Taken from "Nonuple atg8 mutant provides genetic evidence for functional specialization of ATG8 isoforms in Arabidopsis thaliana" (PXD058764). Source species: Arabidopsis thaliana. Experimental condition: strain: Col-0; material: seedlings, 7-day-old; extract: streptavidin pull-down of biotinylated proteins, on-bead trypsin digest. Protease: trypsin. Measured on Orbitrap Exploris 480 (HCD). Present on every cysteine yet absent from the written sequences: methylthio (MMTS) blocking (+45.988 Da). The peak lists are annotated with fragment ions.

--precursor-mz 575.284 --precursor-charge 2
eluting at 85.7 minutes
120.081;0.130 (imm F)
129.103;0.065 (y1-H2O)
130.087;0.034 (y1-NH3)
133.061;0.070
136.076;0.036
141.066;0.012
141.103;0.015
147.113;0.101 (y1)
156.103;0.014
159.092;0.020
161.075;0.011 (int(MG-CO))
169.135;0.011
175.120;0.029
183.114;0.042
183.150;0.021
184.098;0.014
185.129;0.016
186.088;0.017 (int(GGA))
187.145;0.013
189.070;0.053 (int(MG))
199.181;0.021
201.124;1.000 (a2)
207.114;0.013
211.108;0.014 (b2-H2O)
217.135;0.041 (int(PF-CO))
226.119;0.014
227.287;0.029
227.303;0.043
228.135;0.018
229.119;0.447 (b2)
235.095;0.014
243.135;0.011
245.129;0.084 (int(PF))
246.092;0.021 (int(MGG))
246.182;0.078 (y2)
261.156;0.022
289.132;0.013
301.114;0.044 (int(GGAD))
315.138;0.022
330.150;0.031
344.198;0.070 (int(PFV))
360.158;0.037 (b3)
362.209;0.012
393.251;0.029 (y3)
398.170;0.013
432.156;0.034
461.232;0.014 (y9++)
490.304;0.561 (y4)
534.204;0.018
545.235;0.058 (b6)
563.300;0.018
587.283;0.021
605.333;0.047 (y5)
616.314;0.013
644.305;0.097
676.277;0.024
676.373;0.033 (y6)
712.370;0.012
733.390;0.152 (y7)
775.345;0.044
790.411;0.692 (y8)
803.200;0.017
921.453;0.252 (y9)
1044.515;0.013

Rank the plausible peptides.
{"DLMGGADPFVK": "99%"}

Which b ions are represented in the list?
b2, b3 and b6.

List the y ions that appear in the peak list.
y1, y2, y3, y4, y5, y6, y7, y8 and y9.

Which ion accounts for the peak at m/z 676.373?
The peak at m/z 676.373 comes from y6, that is, the last 6 residues (ADPFVK), charge 1+.

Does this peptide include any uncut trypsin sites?
Missed sites: 0.